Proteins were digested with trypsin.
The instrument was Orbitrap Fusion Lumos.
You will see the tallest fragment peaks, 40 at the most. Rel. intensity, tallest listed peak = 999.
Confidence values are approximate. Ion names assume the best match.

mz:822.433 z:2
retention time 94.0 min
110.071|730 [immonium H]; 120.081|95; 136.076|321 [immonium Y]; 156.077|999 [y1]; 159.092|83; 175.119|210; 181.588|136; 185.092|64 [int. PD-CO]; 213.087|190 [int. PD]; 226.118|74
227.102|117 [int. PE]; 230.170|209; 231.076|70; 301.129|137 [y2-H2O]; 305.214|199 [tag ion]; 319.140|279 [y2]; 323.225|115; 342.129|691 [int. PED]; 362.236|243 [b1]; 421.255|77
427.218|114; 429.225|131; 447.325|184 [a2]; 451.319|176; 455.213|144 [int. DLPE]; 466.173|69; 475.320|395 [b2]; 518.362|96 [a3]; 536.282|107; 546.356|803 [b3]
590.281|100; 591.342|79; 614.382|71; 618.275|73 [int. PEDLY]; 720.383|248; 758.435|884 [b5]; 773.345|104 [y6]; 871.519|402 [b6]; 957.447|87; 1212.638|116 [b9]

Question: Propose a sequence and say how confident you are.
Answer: (tmtpro)-GLAPDLPEDLYH
Match probability: 0.99
Also possible: none

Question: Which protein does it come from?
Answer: Small ribosomal subunit protein uS15 (Rps13, P62301), residues 79 to 90.

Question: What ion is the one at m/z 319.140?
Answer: m/z 319.140 represents y2, namely the last 2 residues (YH), charge 1+.

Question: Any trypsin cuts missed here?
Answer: Zero missed sites.